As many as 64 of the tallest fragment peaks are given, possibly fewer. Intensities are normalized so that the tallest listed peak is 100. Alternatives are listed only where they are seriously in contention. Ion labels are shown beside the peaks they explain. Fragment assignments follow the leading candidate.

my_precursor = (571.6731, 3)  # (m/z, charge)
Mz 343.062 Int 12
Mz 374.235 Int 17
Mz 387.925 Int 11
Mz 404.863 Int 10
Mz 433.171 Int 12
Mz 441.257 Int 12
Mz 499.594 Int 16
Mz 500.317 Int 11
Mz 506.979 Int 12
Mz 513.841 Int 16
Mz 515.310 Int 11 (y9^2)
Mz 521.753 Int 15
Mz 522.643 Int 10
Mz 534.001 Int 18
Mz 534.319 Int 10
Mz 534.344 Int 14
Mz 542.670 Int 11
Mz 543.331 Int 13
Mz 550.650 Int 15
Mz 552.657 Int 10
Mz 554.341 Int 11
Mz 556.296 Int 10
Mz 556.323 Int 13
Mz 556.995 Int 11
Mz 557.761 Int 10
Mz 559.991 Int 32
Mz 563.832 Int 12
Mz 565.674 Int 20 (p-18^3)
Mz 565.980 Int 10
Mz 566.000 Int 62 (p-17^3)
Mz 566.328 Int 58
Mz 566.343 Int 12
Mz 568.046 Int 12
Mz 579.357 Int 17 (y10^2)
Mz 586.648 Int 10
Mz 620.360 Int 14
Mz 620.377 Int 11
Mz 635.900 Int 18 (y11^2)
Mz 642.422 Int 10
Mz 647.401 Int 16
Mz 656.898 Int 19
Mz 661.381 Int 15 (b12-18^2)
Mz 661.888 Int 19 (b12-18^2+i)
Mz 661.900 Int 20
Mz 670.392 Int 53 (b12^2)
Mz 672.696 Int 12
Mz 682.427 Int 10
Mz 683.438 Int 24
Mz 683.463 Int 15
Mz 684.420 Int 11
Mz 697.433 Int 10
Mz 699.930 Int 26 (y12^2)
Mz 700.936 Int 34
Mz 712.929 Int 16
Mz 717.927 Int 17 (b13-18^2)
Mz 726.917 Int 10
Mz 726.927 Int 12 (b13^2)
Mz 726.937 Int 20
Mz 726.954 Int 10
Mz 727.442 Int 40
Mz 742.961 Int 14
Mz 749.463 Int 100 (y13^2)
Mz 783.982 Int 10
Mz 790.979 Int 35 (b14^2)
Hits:
1. SQVQLKGRDLLTLKN: 0.99
Mods: none; Chemical formula: C74H133N23O23; Precursor error: +1.8 ppm; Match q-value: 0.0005; From protein: Ornithine transcarbamylase, mitochondrial (Otc, P11725); Organism: Mus musculus; Neutral mass: 1711.997 Da

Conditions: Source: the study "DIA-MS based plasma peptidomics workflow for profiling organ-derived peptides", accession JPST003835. Species: Mus musculus. Endogenous peptide extraction from mouse plasma (6 µL equivalent) and organs (400 µg equivalent); timsTOF HT LC-MS with DDA and DIA acquisition; some liver DDA runs compare precursor charge ranges 1-5 and 2-5. Conditions of this sample: material: liver; extract: endogenous peptide extract. Sample preparation did not include digestion with a protease. Data acquired on timsTOF HT.